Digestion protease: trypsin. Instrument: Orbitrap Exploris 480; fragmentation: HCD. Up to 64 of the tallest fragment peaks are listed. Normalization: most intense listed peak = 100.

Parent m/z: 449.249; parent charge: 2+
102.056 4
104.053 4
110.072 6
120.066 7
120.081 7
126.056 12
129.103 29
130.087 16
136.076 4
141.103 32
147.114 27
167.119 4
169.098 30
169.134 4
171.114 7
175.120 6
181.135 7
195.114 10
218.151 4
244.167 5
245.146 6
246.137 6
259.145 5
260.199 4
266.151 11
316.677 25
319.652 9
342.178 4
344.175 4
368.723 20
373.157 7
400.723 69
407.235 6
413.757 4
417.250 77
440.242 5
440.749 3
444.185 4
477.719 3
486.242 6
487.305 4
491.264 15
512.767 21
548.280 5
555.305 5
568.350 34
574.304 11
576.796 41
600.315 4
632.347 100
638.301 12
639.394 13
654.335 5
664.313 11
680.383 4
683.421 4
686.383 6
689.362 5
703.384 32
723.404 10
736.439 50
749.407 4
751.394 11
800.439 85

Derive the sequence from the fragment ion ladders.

The precursor's neutral mass is 896.483 Da, given m/z 449.249 and charge 2+.

y series from the C-terminal end, starting value H2O + H+ (19.018):
y1 147.114: +128.096 = K
y2 260.199: +113.085 = L/I
y3 407.235: +147.036 = M(+15.99)
y5 632.347: +225.112 = perhaps P + Q (order unknown)
y6 703.384: +71.037 = A
y7 800.439: +97.055 = P
Last y -> MH+ (whole peptide): 97.05 = P

In the b series, reading runs from the N-terminus and begins at a proton (1.007):
b2 195.114: +194.107 = tentatively P + P
b3 266.151: +71.037 = A
b5 491.264: +225.113 = perhaps P + Q (order unknown)
b6 638.301: +147.037 = M(+15.99)
Gap from the last b ion to MH+ - H2O: 241.18 = perhaps K + L/I (order unknown)

These singly charged ions give only part of the sequence: PPA<225.113>M[+15.9949]LK. I and L are not distinguished.

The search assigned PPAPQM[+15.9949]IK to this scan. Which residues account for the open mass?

PQ accounts for the 225.113 gap (calc. 225.111).
Its calculated mass is 896.479 Da, and the precursor gives 896.483.

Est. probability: 0.99
Annotated peaks: {"104.053": "imm. M", "129.103": "y1-H2O", "130.087": "y1-NH3", "141.103": "int PA-CO", "147.114": "y1", "167.119": "a2", "169.098": "int PA", "195.114": "b2", "260.199": "y2", "266.151": "b3", "316.677": "y5++", "368.723": "y7-CH4SO++", "373.157": "int PQM[+15.9949]", "400.723": "y7++", "407.235": "y3", "417.250": "p-CH4SO++", "440.242": "p-H2O++", "486.242": "int PQM[+15.9949]I", "491.264": "b5", "568.350": "y5-CH4SO", "574.304": "b6-CH4SO", "632.347": "y5", "638.301": "b6", "654.335": "int PAPQM[+15.9949]I", "703.384": "y6", "736.439": "y7-CH4SO", "800.439": "y7"}